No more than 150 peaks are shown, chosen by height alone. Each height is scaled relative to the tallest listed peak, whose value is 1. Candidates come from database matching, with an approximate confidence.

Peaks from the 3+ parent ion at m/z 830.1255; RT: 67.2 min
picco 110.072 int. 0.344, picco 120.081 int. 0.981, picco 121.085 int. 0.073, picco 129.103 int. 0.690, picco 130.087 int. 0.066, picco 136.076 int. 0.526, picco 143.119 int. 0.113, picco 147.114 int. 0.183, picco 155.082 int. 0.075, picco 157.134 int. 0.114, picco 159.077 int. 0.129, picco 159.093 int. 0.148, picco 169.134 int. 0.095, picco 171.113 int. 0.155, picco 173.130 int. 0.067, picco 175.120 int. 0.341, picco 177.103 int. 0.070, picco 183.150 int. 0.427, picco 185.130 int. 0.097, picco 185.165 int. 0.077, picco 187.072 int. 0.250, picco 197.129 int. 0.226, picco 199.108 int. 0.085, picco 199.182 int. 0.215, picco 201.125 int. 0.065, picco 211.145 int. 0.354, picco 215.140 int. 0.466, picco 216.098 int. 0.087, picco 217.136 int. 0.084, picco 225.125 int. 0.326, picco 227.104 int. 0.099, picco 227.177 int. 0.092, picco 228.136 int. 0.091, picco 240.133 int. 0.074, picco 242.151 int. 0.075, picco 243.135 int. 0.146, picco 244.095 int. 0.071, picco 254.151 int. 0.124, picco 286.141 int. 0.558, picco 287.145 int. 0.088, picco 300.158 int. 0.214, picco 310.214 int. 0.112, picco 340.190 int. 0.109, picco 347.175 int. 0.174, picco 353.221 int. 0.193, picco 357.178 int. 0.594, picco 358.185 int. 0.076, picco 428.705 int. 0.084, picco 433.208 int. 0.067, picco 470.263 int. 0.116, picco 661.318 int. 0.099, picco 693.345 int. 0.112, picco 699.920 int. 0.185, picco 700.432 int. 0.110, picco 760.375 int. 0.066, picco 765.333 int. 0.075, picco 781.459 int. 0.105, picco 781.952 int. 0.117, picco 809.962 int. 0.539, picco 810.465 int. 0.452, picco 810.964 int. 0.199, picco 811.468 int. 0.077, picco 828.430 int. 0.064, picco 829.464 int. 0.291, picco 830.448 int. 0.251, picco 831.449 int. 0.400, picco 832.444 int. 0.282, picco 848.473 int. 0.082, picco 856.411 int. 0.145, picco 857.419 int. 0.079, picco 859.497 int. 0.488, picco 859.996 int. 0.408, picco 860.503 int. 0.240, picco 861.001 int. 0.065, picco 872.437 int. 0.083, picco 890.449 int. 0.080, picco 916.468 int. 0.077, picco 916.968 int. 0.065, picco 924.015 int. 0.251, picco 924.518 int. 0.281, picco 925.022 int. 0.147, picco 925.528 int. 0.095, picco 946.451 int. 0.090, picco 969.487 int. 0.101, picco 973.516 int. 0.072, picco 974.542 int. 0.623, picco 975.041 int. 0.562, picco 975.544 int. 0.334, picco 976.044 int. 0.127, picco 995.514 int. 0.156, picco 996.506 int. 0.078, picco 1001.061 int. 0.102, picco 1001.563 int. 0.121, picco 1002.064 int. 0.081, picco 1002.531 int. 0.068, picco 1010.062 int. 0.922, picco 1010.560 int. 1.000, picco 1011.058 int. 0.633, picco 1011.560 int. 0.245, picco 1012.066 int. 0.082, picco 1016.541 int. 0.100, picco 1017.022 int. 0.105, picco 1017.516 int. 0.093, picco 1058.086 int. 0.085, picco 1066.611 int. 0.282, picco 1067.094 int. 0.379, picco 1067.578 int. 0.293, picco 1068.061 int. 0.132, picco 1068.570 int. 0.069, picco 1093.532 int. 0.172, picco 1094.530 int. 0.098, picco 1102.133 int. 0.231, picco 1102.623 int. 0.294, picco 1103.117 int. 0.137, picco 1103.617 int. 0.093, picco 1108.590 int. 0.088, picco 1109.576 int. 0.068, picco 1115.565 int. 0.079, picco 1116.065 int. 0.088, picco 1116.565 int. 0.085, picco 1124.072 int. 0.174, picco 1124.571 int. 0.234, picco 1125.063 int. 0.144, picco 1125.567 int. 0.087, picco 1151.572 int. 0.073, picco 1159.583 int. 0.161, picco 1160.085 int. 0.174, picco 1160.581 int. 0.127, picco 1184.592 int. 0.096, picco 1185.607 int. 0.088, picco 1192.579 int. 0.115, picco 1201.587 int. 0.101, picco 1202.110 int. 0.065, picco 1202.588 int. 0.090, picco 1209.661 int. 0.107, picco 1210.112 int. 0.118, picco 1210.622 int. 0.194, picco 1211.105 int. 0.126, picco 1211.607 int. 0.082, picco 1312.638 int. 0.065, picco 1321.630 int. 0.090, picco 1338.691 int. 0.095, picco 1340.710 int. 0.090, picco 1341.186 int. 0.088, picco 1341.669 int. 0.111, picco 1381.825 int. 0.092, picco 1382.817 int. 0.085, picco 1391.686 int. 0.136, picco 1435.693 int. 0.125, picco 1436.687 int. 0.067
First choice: DAVAIATEVGYPVVVRPSYVLGGR
P(correct): 99%
Chemical formula: C113H182N30O33 | Error: +2.5 ppm | Cleavages seen: 12 of 23 | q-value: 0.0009 | Neutral mass: 2487.355 Da | Order not fixed by the main ion series: D1-A2, P12-R16, P17-G23
Fragment ions: 175.120 (y1), 848.473 (y8), 699.920 (y13^2+), 781.459 (y14^2+), 809.962 (y15^2+), 859.497 (y16^2+), 924.015 (y17^2+), 974.542 (y18^2+), 1010.062 (y19^2+), 1066.611 (y20^2+), 1102.133 (y21^2+), 187.072 (b2), 286.141 (b3), 357.178 (b4), 470.263 (b5), 1001.061 (y19-H2O^2+), 159.077 (a2), 228.136 (internal-LGG), 242.151 (internal-AVA), 136.076 (Imm-Y), 287.145 (b3 isotope), 358.185 (b4 isotope), 810.465 (y15^2+ isotope), 810.964 (y15^2+ 2nd isotope), 811.468 (y15^2+ 3rd isotope), 859.996 (y16^2+ isotope), 860.503 (y16^2+ 2nd isotope), 861.001 (y16^2+ 3rd isotope), 924.518 (y17^2+ isotope), 925.022 (y17^2+ 2nd isotope), 925.528 (y17^2+ 3rd isotope), 975.041 (y18^2+ isotope), 975.544 (y18^2+ 2nd isotope), 976.044 (y18^2+ 3rd isotope), 1001.563 (y19-H2O^2+ isotope), 1002.064 (y19-H2O^2+ 2nd isotope), 1010.560 (y19^2+ isotope), 1011.058 (y19^2+ 2nd isotope), 1011.560 (y19^2+ 3rd isotope)

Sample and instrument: The protein sample was treated with trypsin for digestion. Spectra were acquired by HCD fragmentation.